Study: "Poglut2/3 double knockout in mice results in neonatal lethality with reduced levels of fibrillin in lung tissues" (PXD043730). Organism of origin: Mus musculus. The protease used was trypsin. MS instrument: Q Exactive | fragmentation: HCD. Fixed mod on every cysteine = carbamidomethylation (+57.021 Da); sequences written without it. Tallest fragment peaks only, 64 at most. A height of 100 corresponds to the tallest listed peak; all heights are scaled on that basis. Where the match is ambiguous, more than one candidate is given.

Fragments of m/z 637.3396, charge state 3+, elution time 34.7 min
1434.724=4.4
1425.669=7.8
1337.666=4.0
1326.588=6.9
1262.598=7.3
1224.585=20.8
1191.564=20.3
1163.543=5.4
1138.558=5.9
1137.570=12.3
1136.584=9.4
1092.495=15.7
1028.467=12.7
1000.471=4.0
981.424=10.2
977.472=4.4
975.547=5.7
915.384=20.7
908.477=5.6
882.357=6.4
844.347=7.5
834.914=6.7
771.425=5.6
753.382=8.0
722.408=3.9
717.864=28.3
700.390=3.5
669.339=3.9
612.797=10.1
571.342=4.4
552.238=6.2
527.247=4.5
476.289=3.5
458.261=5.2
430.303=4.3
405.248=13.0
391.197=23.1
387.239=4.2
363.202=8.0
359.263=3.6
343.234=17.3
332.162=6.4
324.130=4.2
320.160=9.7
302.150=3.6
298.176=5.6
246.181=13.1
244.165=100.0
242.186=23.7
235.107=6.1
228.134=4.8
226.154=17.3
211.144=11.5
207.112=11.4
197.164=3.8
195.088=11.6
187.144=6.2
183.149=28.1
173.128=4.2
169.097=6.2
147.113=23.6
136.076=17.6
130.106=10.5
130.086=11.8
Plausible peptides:
1) IKYAPISGGDHAEIDVPK, probability 99%
Modified residues: none | Calculated mass: 1908.9945 Da | Error: +1.3 ppm | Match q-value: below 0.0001 | Protein: Tenascin (Tnc, Q80YX1) | Position in protein: 925-942 | Protein's organism: Mus musculus | Observed mass: 1908.997 Da | Residues the ladder does not order: I1-K2, S7-D10
Assigned peaks: y2 at 244.165, y14++ at 717.864, int(PI-CO) at 183.149, b2 at 242.186, y1 at 147.113, y12 at 1224.585, imm(Y) at 136.076, y3 at 343.234, y2-H2O at 226.154, b3 at 405.248, y1-NH3 at 130.086, int(PI) at 211.144, int(YA-CO) at 207.112, y12++ at 612.797, int(KYA) at 363.202, y15++ at 753.382, y16++ at 834.914, int(YAP) at 332.162, int(AP) at 169.097, int(YA) at 235.107, y7 at 771.425, y8 at 908.477, int(PIS) at 298.176, y4 at 458.261, int(PISGGD) at 527.247, y14 at 1434.724, y5 at 571.342, int(DHA) at 324.130, y13 at 1337.666, y13++ at 669.339, b4 at 476.289, y6 at 700.390